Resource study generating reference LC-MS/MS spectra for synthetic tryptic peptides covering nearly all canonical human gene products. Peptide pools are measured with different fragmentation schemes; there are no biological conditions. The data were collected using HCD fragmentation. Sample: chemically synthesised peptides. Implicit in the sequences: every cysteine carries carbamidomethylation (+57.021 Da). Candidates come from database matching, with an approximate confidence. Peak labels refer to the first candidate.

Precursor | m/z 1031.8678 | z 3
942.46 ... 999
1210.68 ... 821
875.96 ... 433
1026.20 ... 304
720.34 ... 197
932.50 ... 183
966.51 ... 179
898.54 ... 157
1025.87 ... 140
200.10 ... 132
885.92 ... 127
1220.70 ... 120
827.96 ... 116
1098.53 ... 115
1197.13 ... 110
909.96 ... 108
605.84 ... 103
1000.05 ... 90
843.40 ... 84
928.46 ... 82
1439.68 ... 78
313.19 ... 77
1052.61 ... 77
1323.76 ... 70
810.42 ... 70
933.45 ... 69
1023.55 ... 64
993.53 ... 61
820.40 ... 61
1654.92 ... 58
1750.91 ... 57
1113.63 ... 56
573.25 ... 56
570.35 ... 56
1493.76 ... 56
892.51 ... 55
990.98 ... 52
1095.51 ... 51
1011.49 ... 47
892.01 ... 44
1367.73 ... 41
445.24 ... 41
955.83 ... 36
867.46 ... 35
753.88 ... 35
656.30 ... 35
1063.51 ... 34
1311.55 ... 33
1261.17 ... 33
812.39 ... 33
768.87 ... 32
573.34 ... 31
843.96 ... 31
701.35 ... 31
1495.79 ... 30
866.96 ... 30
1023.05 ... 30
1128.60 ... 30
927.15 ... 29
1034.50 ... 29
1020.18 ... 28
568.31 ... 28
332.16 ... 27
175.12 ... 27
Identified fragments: 175.12 (y1 +R), 898.54 (y8), 1113.63 (y11 +SGA), 1210.68 (y12 +P), 605.84 (y12++), 1323.76 (y13 +L), 1654.92 (y16 +PSF), 827.96 (y16++), 892.01 (y17++ +K), 1000.05 (y19++ +SE), 1128.60 (y21++ +QE), 1197.13 (y22++ +H), 1261.17 (y23++ +K), 955.83 (y27+++), 993.53 (y28+++ +L), 573.25 (b6), 701.35 (b7 +K), 1095.51 (b10 +HQE), 656.30 (b12++ +SE), 1439.68 (b13 +K), 720.34 (b13++), 768.87 (b14++ +P), 812.39 (b15++ +S), 885.92 (b16++ +F), 942.46 (b17++ +L), 990.98 (b18++ +P), 1034.50 (b19++ +S), 1098.53 (b21++ +GA), 820.40 (b8-H2O), 1025.87 (prec-H2O+++), 1026.20 (prec-NH3+++), 313.19 (int. KPS), 332.16 (int. PSF), 445.24 (int. PSFL), 892.51 (y17++ M+1)
Proposed sequence: DLSGAEKHQESEKPSFLPSGAPASLEILR
Confidence: confident, 99%
Mods: none | Precursor mass error: +1.2 ppm | Explained intensity: 66% | Precursor neutral mass: 3092.582 Da